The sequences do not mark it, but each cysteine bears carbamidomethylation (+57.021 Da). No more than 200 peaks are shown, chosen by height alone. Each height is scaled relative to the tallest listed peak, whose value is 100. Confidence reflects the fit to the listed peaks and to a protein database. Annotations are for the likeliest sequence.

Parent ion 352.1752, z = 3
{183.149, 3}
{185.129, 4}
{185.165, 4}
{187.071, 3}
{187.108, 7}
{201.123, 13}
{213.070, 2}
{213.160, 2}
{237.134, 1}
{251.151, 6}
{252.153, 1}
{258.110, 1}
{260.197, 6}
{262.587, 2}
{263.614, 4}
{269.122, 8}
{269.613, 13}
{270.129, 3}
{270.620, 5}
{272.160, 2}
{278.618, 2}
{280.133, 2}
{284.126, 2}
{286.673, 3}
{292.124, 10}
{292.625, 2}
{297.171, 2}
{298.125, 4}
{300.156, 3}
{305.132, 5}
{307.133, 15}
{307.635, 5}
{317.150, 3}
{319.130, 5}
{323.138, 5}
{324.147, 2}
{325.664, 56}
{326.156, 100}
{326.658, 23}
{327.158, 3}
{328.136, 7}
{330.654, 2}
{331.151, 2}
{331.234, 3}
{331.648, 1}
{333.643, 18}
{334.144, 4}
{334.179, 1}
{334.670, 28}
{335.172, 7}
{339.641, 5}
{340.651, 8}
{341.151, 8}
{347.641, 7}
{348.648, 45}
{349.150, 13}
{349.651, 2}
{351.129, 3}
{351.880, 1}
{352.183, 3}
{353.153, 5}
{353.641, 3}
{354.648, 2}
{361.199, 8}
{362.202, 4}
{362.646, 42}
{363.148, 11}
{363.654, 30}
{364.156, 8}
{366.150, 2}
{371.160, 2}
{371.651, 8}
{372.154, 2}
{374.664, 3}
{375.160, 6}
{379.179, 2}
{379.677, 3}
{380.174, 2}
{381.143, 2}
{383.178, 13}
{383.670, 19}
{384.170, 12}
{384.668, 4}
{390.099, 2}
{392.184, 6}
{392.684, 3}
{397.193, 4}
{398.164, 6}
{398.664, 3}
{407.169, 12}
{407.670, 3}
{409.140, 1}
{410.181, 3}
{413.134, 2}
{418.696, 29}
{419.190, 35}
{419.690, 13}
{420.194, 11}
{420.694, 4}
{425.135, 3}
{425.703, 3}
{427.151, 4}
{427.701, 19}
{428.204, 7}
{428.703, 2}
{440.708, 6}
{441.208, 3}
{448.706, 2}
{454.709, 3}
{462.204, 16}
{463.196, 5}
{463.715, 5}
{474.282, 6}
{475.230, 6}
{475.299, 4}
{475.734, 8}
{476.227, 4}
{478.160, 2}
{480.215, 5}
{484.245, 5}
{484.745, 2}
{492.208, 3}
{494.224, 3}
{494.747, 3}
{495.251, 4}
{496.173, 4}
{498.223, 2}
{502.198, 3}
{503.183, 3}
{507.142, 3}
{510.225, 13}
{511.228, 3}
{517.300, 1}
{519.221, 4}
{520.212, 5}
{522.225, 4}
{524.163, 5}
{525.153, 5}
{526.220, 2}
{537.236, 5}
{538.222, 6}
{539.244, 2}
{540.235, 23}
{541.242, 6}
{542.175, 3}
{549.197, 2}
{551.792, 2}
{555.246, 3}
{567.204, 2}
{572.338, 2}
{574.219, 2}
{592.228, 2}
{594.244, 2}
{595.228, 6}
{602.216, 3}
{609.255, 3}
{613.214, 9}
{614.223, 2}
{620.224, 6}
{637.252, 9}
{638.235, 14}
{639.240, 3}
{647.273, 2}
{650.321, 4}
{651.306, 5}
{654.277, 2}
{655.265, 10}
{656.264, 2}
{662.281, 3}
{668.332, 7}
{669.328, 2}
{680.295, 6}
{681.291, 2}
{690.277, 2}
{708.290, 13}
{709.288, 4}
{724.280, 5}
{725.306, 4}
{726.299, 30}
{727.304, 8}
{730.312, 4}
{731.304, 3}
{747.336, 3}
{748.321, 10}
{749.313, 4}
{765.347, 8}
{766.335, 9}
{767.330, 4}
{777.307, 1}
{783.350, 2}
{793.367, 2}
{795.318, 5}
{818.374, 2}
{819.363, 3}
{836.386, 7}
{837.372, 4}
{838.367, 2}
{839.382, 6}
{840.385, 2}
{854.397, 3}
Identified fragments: no ion series assigned
Peptide: no reliable match

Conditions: Conditions of this sample: organism: Escherichia coli prey with Bdellovibrio bacteriovorus predator; strain: B. bacteriovorus HD100 Δbd0875 on E. coli S17-1; material: empty bdelloplasts enriched by Percoll gradient; genotype: predator deletion of bd0875 (MIDAS adhesin). enzyme=trypsin. Instrument: Q Exactive (fragmentation by HCD).